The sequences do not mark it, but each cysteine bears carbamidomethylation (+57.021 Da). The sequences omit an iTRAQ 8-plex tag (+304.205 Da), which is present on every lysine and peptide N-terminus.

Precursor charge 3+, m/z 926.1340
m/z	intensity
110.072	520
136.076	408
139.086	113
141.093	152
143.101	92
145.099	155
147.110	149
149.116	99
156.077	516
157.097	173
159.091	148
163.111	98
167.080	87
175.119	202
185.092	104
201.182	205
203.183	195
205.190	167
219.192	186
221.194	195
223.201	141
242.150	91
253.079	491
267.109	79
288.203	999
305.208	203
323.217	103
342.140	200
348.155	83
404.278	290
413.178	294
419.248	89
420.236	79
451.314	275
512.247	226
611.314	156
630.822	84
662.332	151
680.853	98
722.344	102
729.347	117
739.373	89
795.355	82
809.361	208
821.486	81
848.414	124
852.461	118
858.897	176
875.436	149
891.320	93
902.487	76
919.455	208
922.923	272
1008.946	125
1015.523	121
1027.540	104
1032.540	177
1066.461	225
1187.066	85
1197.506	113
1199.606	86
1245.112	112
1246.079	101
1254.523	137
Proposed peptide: VHEELDGIFGDSDRPVTMADLR
Posterior probability: 0.90
Molecular formula: C112[13C]7H190N33[15N]O40S; Calculated mass: 2775.3804 Da; Precursor error: -0.1 ppm; Matched intensity: 23%; Cleavages seen: 6 of 21; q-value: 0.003; Protein match: Cytochrome P450 (C7M84_018472, A0A3R7MJW5); Species: Penaeus vannamei; Neutral mass: 2775.380 Da
Identified fragments: 175.119 (y1+ +R), 288.203 (y2+ +L), 902.487 (y8+), 630.822 (y11++ +SDR), 875.436 (y16++), 1187.066 (y21++), 404.278 (b1+ +V), 1027.540 (b6+), 1245.112 (b20++), 110.072 (immonium H)

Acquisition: Species of origin: Penaeus vannamei. Experimental condition: material: hepatopancreas; treatment: white spot syndrome virus infection; time: 12 h post infection. Protein cleavage by trypsin. MS/MS acquired on Q Exactive HF.